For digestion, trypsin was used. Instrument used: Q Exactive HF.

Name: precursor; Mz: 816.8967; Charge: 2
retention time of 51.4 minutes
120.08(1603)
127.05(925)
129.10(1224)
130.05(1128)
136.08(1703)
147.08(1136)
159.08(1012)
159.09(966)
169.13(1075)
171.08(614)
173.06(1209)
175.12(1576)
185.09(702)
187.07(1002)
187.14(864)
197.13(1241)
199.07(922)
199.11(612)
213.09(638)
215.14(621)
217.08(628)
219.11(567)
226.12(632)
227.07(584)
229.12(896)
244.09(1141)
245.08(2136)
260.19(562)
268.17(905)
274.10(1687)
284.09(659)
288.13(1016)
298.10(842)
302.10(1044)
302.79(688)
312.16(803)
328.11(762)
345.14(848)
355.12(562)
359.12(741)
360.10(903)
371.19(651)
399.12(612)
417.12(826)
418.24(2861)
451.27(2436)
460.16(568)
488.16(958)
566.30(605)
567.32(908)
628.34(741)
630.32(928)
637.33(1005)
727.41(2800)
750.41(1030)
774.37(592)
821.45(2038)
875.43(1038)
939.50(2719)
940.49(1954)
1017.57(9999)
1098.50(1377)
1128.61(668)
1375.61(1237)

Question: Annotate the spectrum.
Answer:
| m/z | ion |
|---|---|
| 175.12 | y1 |
| 451.27 | y3 |
| 566.30 | y4 |
| 637.33 | y5 |
| 750.41 | y6 |
| 821.45 | y7 |
| 1017.57 | y9 |
| 173.06 | b2 |
| 302.10 | b3 |
| 417.12 | b4 |
| 488.16 | b5 |
| 1128.61 | y10-NH3 |
| 284.09 | b3-H2O |
| 399.12 | b4-H2O |
| 274.10 | a3 |
| 268.17 | PVA internal |
| 360.10 | DED internal |
| 371.19 | ALAD internal |
| 567.32 | PVALAD internal |
| 136.08 | imm. Y |

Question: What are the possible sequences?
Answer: GDEDAQPVALADIYR (prob. 99%)